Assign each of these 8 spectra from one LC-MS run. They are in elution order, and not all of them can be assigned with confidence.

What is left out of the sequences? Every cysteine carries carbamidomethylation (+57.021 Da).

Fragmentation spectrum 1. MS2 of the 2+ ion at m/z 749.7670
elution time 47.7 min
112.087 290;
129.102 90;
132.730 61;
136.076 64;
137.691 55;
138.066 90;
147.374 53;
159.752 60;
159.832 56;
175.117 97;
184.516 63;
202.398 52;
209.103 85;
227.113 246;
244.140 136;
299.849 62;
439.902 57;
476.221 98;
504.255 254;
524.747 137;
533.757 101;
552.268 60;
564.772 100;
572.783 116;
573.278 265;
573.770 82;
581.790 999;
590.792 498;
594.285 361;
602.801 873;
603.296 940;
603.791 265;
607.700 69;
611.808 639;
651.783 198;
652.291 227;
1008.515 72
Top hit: unknown
Neutral mass: 1497.519 Da

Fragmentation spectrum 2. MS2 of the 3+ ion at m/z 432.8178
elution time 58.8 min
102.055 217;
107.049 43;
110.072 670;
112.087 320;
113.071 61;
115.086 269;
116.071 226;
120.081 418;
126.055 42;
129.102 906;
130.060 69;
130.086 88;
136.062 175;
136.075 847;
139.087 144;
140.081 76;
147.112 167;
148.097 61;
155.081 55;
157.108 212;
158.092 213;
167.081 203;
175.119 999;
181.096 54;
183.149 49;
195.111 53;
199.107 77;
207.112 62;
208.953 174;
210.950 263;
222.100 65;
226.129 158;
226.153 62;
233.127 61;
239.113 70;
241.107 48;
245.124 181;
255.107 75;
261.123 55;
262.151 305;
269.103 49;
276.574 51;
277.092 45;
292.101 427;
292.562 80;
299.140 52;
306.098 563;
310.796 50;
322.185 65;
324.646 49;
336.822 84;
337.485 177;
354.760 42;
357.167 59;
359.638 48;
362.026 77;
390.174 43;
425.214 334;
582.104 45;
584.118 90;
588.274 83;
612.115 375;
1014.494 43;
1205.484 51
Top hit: not identified
Neutral mass: 1295.432 Da

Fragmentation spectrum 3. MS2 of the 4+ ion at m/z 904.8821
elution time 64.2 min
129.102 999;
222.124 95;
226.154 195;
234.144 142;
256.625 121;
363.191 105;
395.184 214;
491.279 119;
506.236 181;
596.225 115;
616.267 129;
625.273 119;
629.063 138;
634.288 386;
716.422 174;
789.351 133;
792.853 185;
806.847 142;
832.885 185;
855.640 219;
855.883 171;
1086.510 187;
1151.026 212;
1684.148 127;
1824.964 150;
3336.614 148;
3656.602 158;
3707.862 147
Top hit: unassigned
Neutral mass: 3615.499 Da

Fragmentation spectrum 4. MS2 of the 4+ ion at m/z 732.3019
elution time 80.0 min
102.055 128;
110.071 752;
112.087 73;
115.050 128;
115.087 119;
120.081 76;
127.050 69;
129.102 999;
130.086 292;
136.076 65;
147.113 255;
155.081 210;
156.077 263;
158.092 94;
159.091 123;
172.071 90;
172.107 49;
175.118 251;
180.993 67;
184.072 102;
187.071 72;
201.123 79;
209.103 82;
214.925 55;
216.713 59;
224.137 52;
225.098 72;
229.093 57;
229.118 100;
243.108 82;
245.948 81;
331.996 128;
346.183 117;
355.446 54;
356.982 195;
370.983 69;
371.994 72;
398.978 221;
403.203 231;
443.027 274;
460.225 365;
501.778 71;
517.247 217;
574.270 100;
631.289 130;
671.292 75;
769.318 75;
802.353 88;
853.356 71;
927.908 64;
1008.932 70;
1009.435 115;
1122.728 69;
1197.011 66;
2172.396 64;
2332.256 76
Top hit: unidentified
Neutral mass: 2925.178 Da

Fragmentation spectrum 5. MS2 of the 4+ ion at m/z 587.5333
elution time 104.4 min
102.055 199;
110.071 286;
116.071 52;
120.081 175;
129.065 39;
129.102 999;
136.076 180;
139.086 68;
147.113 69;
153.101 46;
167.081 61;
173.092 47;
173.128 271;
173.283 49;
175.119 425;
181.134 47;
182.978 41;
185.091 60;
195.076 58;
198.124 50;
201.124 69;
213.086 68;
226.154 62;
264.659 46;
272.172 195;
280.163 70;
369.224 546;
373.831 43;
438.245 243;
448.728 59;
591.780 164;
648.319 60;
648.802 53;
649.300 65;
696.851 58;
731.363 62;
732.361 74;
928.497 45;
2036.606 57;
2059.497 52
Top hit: not identified
Neutral mass: 2346.104 Da

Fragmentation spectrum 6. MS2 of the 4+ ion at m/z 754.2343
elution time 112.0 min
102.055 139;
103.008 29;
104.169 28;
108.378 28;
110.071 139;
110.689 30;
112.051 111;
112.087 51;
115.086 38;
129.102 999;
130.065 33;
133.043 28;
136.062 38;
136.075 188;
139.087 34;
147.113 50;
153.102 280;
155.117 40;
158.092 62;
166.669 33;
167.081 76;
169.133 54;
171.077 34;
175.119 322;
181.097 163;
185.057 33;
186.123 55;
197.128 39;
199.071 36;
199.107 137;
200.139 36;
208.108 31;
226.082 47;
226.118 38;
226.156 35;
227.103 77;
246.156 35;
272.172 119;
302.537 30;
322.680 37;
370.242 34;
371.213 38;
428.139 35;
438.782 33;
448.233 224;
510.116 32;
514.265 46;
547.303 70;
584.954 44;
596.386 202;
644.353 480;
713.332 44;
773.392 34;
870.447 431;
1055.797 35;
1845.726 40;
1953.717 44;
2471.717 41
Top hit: unidentified
Neutral mass: 3012.908 Da

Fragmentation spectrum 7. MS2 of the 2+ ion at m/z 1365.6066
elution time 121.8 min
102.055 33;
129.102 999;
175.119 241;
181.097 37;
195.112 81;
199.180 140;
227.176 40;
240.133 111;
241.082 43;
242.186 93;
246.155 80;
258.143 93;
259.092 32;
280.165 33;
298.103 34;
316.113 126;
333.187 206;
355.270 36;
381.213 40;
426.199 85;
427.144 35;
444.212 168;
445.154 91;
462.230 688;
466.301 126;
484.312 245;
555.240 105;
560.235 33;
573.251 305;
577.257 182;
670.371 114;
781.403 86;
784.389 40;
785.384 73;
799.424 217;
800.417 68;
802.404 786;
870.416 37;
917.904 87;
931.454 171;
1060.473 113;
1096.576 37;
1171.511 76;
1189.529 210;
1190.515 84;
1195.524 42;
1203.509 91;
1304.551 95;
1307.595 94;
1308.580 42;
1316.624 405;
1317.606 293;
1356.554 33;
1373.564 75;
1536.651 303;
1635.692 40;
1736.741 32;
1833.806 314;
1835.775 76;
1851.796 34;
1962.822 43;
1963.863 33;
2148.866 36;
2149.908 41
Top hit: LLKEGEEPTVYS(+79.97)DEEEPKDESAR [99%]
Chemical formula: C112H177N28O49P | Explained intensity: 68% | Neutral mass: 2729.199 Da | Order not shown by the fragments: G5-E6, P8-V10, Y11-S12, P17-K18
Interpreted peaks:
102.055 33 "immonium E";
129.102 999 "unassigned";
175.119 241 "y1";
181.097 37 "unassigned";
195.112 81 "unassigned";
199.180 140 "a2";
227.176 40 "b2";
240.133 111 "internal KE-H2O";
241.082 43 "internal EE-H2O";
242.186 93 "internal LK";
246.155 80 "y2";
258.143 93 "internal KE";
259.092 32 "internal EE";
280.165 33 "unassigned";
298.103 34 "internal EGE-H2O";
316.113 126 "internal EGE";
333.187 206 "y3";
355.270 36 "b3";
381.213 40 "unassigned";
426.199 85 "unassigned";
427.144 35 "unassigned";
444.212 168 "internal KEGE";
445.154 91 "internal EGEE";
462.230 688 "y4";
466.301 126 "b4-H2O";
484.312 245 "b4";
555.240 105 "unassigned";
560.235 33 "y5-NH3";
573.251 305 "unassigned";
577.257 182 "y5";
670.371 114 "b6";
781.403 86 "b7-H2O";
784.389 40 "y7-H2O";
785.384 73 "y7-NH3";
799.424 217 "b7";
800.417 68 "unassigned";
802.404 786 "y7";
870.416 37 "unassigned";
917.904 87 "unassigned";
931.454 171 "y8";
1060.473 113 "unassigned";
1096.576 37 "b10";
1171.511 76 "y10-H2O";
1189.529 210 "y10";
1190.515 84 "b20-H2O++";
1195.524 42 "unassigned";
1203.509 91 "unassigned";
1304.551 95 "y11";
1307.595 94 "unassigned";
1308.580 42 "unassigned";
1316.624 405 "prec-H3PO4++";
1317.606 293 "unassigned";
1356.554 33 "unassigned";
1373.564 75 "y12-H3PO4";
1536.651 303 "y13-H3PO4";
1635.692 40 "y14-H3PO4";
1736.741 32 "y15-H3PO4";
1833.806 314 "y16-H3PO4";
1835.775 76 "unassigned";
1851.796 34 "unassigned";
1962.822 43 "unassigned";
1963.863 33 "unassigned";
2148.866 36 "unassigned";
2149.908 41 "unassigned"

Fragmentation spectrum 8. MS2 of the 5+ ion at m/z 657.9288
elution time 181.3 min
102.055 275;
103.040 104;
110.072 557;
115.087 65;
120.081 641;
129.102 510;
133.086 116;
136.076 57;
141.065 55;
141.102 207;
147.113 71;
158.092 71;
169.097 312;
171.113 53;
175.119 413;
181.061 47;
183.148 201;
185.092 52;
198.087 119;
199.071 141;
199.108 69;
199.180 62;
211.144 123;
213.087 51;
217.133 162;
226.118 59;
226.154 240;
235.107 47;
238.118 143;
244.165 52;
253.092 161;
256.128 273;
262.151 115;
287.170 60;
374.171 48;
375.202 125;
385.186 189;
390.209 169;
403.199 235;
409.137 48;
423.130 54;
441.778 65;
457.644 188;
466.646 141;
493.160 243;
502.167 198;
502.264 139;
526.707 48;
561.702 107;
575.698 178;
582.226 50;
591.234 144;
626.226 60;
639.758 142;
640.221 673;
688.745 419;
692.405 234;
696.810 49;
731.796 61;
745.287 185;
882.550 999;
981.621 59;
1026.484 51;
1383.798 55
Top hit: HDS(+79.97)SGSGHSAFEPLVASGVPASFVPKPGSLKR [35%]; HDSS(+79.97)GSGHSAFEPLVASGVPASFVPKPGSLKR [25%]; HDSSGS(+79.97)GHSAFEPLVASGVPASFVPKPGSLKR [25%]
Neutral mass: 3284.608 Da
Interpreted peaks (top candidate):
102.055 275 "immonium E";
103.040 104 "unassigned";
110.072 557 "immonium H";
115.087 65 "unassigned";
120.081 641 "immonium F";
129.102 510 "unassigned";
133.086 116 "unassigned";
136.076 57 "unassigned";
141.065 55 "unassigned";
141.102 207 "internal PA-CO";
147.113 71 "unassigned";
158.092 71 "y1-NH3";
169.097 312 "internal PA";
171.113 53 "internal VA";
175.119 413 "y1";
181.061 47 "unassigned";
183.148 201 "internal PL-CO";
185.092 52 "unassigned";
198.087 119 "unassigned";
199.071 141 "unassigned";
199.108 69 "unassigned";
199.180 62 "unassigned";
211.144 123 "internal PL";
213.087 51 "unassigned";
217.133 162 "unassigned";
226.118 59 "unassigned";
226.154 240 "internal PK";
235.107 47 "internal SF";
238.118 143 "internal PAS-H2O";
244.165 52 "unassigned";
253.092 161 "b2";
256.128 273 "internal PAS";
262.151 115 "unassigned";
287.170 60 "unassigned";
374.171 48 "internal FEP";
375.202 125 "unassigned";
385.186 189 "unassigned";
390.209 169 "unassigned";
403.199 235 "internal PASF";
409.137 48 "unassigned";
423.130 54 "b8++";
441.778 65 "y8++";
457.644 188 "b9-H2O++";
466.646 141 "b9++";
493.160 243 "b10-H2O++";
502.167 198 "b10++";
502.264 139 "internal PASFV";
526.707 48 "b11-H3PO4++";
561.702 107 "unassigned";
575.698 178 "b11++";
582.226 50 "unassigned";
591.234 144 "b12-H3PO4++";
626.226 60 "unassigned";
639.758 142 "b13-H3PO4++";
640.221 673 "b12++";
688.745 419 "b13++";
692.405 234 "y13++";
696.810 49 "unassigned";
731.796 61 "unassigned";
745.287 185 "b14++";
882.550 999 "y8";
981.621 59 "y9";
1026.484 51 "unassigned";
1383.798 55 "y13"

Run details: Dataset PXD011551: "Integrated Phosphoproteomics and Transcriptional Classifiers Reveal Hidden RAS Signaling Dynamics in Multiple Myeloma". The sample under study is from Homo sapiens. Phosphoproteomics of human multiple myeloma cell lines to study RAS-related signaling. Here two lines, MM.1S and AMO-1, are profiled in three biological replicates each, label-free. Conditions of this sample: health: multiple myeloma; strain: MM.1S; extract: phosphopeptide enrichment (Fe3+-IMAC). enzyme=trypsin. Note that the data were acquired on Q Exactive Plus with HCD fragmentation.